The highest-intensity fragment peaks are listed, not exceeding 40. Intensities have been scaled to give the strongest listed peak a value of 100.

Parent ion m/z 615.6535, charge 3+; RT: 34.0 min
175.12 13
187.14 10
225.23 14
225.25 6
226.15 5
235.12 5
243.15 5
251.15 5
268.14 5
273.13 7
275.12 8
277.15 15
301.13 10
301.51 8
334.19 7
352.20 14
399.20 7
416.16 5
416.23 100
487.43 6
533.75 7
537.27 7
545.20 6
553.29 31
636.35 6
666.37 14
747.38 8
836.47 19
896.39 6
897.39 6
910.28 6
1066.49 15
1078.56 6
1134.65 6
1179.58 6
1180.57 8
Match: TLHHYDEIGLLHPSGR
ID confidence: 0.99
Elemental formula: C82H125N25O24; Monoisotopic mass: 1843.9329 Da; Intensity explained: 81%; Backbone bonds with an ion: 8 of 15; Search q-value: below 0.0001; Precursor neutral mass: 1843.939 Da; Order taken from the database: T1-H3, H4-E7, P13-G15
Ions assigned: 175.12 [y1]; 187.14 [a2]; 235.12 [internal HP]; 251.15 [internal LH]; 268.14 [y5-H2O²⁺]; 273.13 [internal HY-CO]; 275.12 [internal HH]; 277.15 [y5²⁺]; 301.13 [internal HY]; 334.19 [b3-H2O]; 352.20 [b3]; 399.20 [y4-NH3]; 416.23 [y4]; 533.75 [b9²⁺]; 545.20 [internal HYDE]; 553.29 [y5]; 666.37 [y6]; 747.38 [y13²⁺]; 836.47 [y8]; 896.39 [b7]; 897.39 [b7+i]; 1066.49 [b9]; 1179.58 [b10]; 1180.57 [b10+i]

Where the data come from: The origin of the sample is Streptomyces peucetius subsp. caesius. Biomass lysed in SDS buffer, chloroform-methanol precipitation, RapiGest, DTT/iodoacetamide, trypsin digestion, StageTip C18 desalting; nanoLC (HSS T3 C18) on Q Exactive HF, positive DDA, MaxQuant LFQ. Enzyme used for proteolysis: trypsin. Spectra were acquired by HCD fragmentation; the instrument was Q Exactive HF.